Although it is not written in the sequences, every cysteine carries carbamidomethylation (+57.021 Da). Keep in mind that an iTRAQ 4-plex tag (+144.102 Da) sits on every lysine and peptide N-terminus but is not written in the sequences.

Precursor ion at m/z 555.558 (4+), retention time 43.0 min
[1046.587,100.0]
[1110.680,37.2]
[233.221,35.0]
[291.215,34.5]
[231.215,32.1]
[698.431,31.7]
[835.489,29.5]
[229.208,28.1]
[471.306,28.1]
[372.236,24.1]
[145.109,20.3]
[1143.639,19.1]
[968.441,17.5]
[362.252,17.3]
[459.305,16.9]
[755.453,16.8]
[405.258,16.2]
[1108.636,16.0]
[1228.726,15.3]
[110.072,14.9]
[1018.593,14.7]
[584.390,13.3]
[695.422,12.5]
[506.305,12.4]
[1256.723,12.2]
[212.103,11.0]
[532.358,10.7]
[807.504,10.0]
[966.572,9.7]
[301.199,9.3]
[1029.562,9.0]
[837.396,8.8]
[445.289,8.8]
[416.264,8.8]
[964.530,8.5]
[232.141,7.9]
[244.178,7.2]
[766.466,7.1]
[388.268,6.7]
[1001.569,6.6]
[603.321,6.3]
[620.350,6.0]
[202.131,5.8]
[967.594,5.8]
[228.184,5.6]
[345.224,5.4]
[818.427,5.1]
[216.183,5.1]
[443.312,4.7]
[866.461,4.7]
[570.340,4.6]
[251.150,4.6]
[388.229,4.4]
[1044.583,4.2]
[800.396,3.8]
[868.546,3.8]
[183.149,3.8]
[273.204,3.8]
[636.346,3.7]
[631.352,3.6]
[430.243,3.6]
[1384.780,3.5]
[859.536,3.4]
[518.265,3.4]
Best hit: GVAVINHPNPLQGGTNTNK
Certainty: confident, 99%
Formula: C90[13C]6H159N29[15N]2O29; Explained intensity: 53%; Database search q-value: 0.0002; Measured neutral mass: 2218.203 Da
Assignments: imm H at 110.072; intact tag at 145.109; b1 at 202.131; internal PN at 212.103; a2 at 273.204; y1 at 291.215; b2 at 301.199; b3 at 372.236; y2-NH3 at 388.229; y2 at 405.258; a4 at 443.312; b4 at 471.306; y3 at 506.305; b5 at 584.390; y4-NH3 at 603.321; y4 at 620.350; b6 at 698.431; y14++ at 818.427; b7 at 835.489; a9 at 1018.593; b9-NH3 at 1029.562; b9 at 1046.587; b10 at 1143.639; a11 at 1228.726; b11 at 1256.723; b12 at 1384.780

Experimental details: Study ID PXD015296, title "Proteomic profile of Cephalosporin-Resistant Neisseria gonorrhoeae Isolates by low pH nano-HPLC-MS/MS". The sample is from Neisseria gonorrhoeae. Recorded for this sample: material: cells; medium: GC agar; time: 20 h growth; extract: whole-cell lysate, tryptic peptides; itraq channels: reference strain ATCC 49226 (114) and three cephalosporin-resistant clinical isolates (115, 116, 117). Proteolysis was carried out with trypsin. The experiment used Q Exactive as its mass spectrometer.